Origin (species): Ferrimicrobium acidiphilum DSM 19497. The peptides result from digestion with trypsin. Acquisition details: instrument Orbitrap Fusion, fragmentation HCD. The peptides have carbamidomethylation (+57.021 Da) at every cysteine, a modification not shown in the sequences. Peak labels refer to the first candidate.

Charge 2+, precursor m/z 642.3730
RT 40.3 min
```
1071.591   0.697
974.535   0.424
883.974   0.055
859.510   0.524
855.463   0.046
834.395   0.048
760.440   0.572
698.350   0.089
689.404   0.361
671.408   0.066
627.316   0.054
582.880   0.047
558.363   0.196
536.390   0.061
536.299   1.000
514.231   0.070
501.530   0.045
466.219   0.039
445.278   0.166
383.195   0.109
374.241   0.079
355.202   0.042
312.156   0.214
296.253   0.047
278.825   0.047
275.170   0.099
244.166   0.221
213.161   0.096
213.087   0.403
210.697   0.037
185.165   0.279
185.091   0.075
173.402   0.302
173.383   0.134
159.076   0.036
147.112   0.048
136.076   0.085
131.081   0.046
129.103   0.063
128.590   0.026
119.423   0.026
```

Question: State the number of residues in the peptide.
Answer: Residues: 13.

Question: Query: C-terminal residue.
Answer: Lysine, symbol K.

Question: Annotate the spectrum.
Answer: 129.103 y1-H2O | 147.112 y1 | 185.091 internal PD-CO | 185.165 a2 | 213.087 internal PD | 213.161 b2 | 275.170 y3 | 312.156 internal VPD | 374.241 y4 | 383.195 internal PDVA | 445.278 y5 | 514.231 internal PDVAM | 536.299 y11^2+ | 558.363 y6 | 627.316 internal PDVAMI | 689.404 y7 | 760.440 y8 | 859.510 y9 | 974.535 y10 | 1071.591 y11

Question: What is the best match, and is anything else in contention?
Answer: LVPDVAMIAVGAK
Confidence: near certain
Competing matches: none close

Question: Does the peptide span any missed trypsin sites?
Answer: It has none.